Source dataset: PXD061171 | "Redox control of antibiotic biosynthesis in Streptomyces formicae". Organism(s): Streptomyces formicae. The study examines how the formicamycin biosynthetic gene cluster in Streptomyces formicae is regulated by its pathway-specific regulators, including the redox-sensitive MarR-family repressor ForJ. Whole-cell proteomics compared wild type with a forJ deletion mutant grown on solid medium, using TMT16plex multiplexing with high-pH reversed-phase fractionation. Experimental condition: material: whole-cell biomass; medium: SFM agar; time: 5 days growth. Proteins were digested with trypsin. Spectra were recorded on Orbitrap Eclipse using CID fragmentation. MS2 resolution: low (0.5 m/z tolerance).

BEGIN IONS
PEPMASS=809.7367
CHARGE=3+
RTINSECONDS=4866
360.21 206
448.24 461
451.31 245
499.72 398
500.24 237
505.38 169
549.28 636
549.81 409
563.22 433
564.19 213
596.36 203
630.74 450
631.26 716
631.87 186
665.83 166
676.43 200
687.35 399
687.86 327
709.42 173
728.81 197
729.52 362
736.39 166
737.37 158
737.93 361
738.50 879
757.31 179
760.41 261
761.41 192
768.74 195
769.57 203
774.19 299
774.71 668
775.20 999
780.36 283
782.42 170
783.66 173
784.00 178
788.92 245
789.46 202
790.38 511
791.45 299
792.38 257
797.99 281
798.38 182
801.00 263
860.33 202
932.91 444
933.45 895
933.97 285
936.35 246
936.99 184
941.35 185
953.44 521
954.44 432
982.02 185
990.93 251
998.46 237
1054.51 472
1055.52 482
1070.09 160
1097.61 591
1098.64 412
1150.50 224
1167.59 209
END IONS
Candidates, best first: {"[+304.2071]-TVSEGYGVYLTYNLDGTDR": "almost certain, 99%"}
Molecular formula: C101[13C]7H164N24[15N]2O37; Calculated monoisotopic mass: 2426.1926 Da; Precursor error: -1.8 ppm; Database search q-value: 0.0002; Taxon: Streptomyces formicae; Order not shown by the fragments: T1-V2, S3-G7, G16-R19
Ions assigned: b(14)^2 at 933.45, b(9)^2 at 631.26, b(8) at 1097.61, y(8) at 953.44, y(7) at 790.38, y(9) at 1054.51, y(4) at 448.24, y(5) at 563.22, b(8) 13C at 1098.64, b(10)^2 at 687.35, b(11)^2 at 737.93, y(7) 13C at 791.45, b(5)-18 at 760.41, b(7) at 998.46, y(5) 13C at 564.19, y(10) at 1167.59, y(6) at 676.43, b(2) at 505.38, y(11)^2 at 665.83